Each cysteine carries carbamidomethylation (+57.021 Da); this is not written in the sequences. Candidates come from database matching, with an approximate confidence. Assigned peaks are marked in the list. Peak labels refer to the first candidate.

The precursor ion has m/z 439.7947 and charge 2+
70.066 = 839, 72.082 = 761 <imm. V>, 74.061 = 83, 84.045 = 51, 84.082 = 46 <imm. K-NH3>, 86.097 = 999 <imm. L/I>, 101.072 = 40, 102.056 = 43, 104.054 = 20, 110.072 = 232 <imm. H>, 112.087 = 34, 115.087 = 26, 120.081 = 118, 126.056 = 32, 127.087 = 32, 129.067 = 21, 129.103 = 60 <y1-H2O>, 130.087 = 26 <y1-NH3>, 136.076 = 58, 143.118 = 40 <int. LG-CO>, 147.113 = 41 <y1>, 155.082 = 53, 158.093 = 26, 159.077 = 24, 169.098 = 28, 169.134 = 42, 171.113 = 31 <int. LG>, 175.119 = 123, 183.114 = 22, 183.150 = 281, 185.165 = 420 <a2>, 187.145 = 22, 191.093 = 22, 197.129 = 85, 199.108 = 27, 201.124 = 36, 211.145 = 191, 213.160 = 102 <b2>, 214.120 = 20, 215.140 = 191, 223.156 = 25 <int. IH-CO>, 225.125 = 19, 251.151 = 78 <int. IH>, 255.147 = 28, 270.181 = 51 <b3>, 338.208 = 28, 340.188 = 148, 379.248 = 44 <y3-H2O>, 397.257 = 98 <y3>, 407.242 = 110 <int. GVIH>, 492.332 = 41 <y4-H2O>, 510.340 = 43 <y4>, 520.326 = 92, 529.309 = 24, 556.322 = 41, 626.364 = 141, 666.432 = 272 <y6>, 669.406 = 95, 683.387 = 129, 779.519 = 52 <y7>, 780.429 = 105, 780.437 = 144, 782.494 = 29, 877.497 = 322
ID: VLGVIHLK
Reliability: 99%
Modified residues: none
Theoretical neutral mass: 877.5749 Da
Matched intensity: 48%
Bond coverage: 6 of 7
Protein's organism: Streptomyces rimosus
Neutral mass: 877.575 Da
Order not fixed by the main ion series: H6-L7

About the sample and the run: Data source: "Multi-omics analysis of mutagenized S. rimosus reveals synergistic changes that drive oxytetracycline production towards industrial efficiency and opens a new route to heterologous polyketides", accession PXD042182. Derived from Streptomyces rimosus subsp. rimosus. Recorded for this sample: material: cells. The peptides result from digestion with trypsin. Instrument = Q Exactive HF. Processing: isotope clusters collapsed and converted to charge 1; other peaks left as measured.